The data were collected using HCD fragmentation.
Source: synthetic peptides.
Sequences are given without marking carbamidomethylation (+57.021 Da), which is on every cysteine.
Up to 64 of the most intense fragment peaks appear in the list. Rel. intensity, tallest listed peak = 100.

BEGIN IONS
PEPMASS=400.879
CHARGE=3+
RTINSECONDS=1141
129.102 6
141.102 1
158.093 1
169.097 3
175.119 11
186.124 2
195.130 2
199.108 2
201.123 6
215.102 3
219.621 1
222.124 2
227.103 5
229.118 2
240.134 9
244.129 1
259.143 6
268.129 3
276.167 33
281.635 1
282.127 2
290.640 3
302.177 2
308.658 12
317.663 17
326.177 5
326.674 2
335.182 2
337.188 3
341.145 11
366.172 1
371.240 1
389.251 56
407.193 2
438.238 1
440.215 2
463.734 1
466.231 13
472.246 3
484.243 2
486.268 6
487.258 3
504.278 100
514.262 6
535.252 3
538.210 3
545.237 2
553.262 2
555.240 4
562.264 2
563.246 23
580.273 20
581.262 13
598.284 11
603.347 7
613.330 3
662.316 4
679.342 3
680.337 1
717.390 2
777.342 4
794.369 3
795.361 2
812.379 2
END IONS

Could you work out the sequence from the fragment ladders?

Since the precursor at m/z 400.879 has charge 3+, its neutral mass is 1199.615 Da.

y series, C-terminal residue first, counted from water plus a proton (19.018):
y1 175.119: +156.101 = R
y2 276.167: +101.048 = T
y3 389.251: +113.084 = L/I
y4 504.278: +115.027 = D
y5 603.347: +99.069 = V
y6 717.390: +114.043 = N
Gap between the last y ion and the whole peptide (MH+): 483.23 = a gap, not read here

Series: b; read from: N-terminus; start: a proton (1.007):
b? 484.243: +483.236 = a gap, not read here
b? 598.284: +114.041 = N
b? 812.379: +214.095 = possibly D + V (order not shown)
Going from the last b ion to the whole peptide (MH+ minus water): 370.23 = a gap, not read here

Combined: (483.236 Da)NVDLTR. These steps give only the mass of each gap. Mass does not tell L from I, so L stands for either.

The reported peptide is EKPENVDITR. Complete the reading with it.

483.236: EKPE, 483.233 by calculation
Its calculated mass is 1199.615 Da, and the precursor gives 1199.615.

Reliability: almost certain, 99%
Peak assignments: 158.093 y1-NH3, 169.097 b3-H2O++, 175.119 y1, 186.124 y3-H2O++, 195.130 y3++, 199.108 int(PE-CO), 201.123 int(DI-CO), 215.102 int(VD), 227.103 int(PE), 229.118 int(DI), 240.134 b2-H2O, 244.129 y4-NH3++, 259.143 y2-NH3, 276.167 y2, 290.640 b5-H2O++, 302.177 y5++, 337.188 b3-H2O, 341.145 int(PEN), 371.240 y3-H2O, 389.251 y3, 440.215 int(PENV), 463.734 y8-NH3++, 466.231 b4-H2O, 472.246 y8++, 484.243 b4, 486.268 y4-H2O, 504.278 y4, 555.240 int(PENVD), 580.273 b5-H2O, 581.262 b5-NH3, 598.284 b5, 603.347 y5, 679.342 b6-H2O, 717.390 y6, 794.369 b7-H2O, 812.379 b7